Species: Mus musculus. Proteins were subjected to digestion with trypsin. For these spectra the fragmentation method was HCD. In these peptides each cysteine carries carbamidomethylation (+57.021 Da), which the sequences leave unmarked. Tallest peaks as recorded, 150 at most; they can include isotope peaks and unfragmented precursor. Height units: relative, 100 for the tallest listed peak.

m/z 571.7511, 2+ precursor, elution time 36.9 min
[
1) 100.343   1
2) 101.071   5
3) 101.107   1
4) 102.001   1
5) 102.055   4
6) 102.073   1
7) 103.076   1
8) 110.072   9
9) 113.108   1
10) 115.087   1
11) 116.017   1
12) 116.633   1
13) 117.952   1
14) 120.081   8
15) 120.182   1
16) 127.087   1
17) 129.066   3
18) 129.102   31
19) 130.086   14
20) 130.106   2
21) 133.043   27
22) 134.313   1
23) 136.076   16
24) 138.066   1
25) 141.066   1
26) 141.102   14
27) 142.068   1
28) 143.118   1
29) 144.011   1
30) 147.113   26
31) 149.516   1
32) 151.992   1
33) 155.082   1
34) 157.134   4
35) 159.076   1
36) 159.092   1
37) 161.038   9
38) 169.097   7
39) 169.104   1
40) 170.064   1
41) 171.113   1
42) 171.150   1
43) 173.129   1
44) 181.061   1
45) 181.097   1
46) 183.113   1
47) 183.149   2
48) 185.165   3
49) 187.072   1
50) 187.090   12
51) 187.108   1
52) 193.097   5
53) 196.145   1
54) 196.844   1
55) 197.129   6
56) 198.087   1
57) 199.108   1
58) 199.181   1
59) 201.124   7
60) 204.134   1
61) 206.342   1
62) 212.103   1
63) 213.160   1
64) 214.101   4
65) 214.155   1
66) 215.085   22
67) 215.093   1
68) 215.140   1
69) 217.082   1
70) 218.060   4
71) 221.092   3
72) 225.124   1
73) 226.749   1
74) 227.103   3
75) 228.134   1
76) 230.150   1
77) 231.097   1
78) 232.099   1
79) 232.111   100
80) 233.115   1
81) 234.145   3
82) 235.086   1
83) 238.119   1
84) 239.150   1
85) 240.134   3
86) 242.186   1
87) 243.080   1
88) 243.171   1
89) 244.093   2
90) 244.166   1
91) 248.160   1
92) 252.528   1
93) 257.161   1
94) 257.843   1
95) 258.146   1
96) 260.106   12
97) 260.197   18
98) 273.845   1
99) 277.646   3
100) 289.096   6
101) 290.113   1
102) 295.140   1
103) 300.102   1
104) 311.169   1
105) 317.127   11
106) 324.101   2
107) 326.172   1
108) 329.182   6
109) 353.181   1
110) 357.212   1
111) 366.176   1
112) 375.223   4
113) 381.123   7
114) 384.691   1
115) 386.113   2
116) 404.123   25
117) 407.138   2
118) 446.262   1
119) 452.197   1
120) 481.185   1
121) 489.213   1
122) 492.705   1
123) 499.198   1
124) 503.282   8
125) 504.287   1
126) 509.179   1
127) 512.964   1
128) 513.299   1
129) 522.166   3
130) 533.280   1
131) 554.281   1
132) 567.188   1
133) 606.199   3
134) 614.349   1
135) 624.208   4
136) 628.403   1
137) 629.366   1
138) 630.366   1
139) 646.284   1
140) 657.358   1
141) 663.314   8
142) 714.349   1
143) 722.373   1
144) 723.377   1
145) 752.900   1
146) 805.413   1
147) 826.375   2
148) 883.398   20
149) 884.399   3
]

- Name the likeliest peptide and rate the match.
  #1 CVGYCGADIK | 0.99

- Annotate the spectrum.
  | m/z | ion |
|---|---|
| 101.071 | int GA-CO |
| 101.107 | imm K |
| 129.066 | int GA |
| 129.102 | y1-H2O |
| 130.086 | y1-NH3 |
| 130.106 | y1-H2O M+1 |
| 133.043 | a1 |
| 136.076 | imm Y |
| 147.113 | y1 |
| 159.076 | int AD-CO |
| 187.072 | int AD |
| 193.097 | int GY-CO |
| 218.060 | int CG |
| 221.092 | int GY |
| 232.111 | a2 |
| 233.115 | a2 M+1 |
| 242.186 | y2-H2O |
| 243.171 | y2-NH3 |
| 244.093 | int GAD |
| 260.106 | b2 |
| 260.197 | y2 |
| 289.096 | int CGA |
| 317.127 | b3 |
| 324.101 | int YC |
| 357.212 | y3-H2O |
| 375.223 | y3 |
| 381.123 | int GYC |
| 404.123 | int CGAD |
| 446.262 | y4 |
| 503.282 | y5 |
| 504.287 | y5 M+1 |
| 646.284 | y6-NH3 |
| 663.314 | y6 |
| 826.375 | y7 |
| 883.398 | y8 |
| 884.399 | y8 M+1 |

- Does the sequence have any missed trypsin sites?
  Zero.

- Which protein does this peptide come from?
  ATPase family AAA domain-containing protein 2 (Atad2, Q8CDM1), residues 286 to 295; it is shared, with other genes numbering 1.

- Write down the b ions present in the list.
  b2 and b3.

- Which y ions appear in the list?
  y1, y2, y3, y4, y5, y6, y7 and y8.